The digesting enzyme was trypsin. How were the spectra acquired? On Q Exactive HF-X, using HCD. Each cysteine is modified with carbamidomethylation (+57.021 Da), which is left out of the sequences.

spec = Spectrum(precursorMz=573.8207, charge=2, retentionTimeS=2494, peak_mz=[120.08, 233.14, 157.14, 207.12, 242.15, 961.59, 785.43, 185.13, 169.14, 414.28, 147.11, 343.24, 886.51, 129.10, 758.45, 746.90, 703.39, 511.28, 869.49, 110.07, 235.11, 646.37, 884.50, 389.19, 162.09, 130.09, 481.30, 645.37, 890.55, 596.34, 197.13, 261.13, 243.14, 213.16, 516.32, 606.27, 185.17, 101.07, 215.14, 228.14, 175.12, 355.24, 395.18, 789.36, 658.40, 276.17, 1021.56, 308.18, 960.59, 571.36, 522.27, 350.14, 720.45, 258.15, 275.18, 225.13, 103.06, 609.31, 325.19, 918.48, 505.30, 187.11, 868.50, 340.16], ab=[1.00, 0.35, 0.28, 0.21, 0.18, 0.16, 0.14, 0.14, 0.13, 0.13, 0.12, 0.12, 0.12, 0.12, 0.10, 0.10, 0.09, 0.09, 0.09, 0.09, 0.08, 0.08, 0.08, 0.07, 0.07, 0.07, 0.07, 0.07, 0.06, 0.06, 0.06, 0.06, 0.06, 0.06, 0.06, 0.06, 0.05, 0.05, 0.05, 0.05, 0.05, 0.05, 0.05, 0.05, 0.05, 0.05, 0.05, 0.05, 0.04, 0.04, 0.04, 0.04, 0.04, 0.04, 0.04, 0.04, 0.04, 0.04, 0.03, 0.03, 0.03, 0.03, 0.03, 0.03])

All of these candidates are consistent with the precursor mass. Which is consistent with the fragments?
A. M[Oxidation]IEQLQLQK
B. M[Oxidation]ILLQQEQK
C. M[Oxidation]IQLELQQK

Answer: C
For the b and y ions, the match counts are 5 for A, 4 for B and 8 for C.

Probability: 99%
Peak assignments: immonium Q (101.07), y1-H2O (129.10), y1-NH3 (130.09), y1 (147.11), b2-CH4SO (197.13), a2 (233.14), y2-NH3 (258.15), b2 (261.13), y2 (275.18), b3-CH4SO (325.19), internal-IQL (355.24), b3 (389.19), y4 (516.32), y5 (645.37), y6 (758.45), y7-H2O (868.50), y7-NH3 (869.49), y7 (886.51)